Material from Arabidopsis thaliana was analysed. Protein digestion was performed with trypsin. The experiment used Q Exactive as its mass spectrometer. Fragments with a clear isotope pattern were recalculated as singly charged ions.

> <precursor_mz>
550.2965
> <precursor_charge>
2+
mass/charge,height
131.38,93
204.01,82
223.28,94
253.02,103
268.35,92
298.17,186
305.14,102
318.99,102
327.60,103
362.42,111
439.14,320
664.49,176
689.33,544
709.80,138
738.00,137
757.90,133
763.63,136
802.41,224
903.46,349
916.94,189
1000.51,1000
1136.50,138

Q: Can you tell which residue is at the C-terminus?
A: Lysine (K).

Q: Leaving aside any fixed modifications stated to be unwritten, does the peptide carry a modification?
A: Yes, namely oxidation on M7.

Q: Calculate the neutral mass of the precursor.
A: Computed: 1098.578 Da. Method: (m/z − 1.00728) × 2.

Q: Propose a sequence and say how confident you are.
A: VPTITFM[+15.9949]FK
Probability correct: 99%

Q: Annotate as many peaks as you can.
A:
689.33  y5
802.41  y6 +I
903.46  y7 +T
1000.51  y8 +P
298.17  b3 +VPT